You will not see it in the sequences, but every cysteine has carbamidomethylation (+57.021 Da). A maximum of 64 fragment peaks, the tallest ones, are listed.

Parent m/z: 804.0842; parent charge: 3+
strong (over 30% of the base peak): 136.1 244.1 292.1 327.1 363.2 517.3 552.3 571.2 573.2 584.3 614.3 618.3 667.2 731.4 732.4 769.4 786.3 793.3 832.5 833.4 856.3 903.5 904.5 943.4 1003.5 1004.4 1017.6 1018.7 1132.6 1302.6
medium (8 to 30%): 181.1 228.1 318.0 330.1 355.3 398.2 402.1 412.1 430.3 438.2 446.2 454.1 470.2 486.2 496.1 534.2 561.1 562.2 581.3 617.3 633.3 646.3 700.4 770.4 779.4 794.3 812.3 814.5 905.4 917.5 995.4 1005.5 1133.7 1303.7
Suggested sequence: YQALGEMMALGLDNATLTSLGIK
Est. probability: 99%
Calculated monoisotopic mass: 2409.2284 Da
Intensity explained: 38%
Bonds covered: 12 of 22
From protein: demethylphylloquinone reductase (Tery_3661, Q10YF1)
Organism: Trichodesmium erythraeum
Observed mass: 2409.231 Da
Peak labels:
- y4, 430.3
- y5, 517.3
- y6, 618.3
- y7, 731.4
- y8, 832.5
- y9, 903.5
- y10, 1017.6
- y13, 1302.6
- b2, 292.1
- b3, 363.2
- b7, 793.3
- b9, 995.4
- y8-18, 814.5
- y11 or b22^2, 1132.6
- immonium Y, 136.1
- b7 isotope, 794.3
- y9 isotope, 904.5
- y13 isotope, 1303.7

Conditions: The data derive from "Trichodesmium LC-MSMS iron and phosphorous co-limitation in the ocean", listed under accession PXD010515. Derived from Trichodesmium erythraeum IMS101. Conditions of this sample: strain: IMS101. The sample was digested using trypsin. The instrument was Orbitrap Fusion. Fragments were measured at unit resolution, so match them within 0.5 m/z.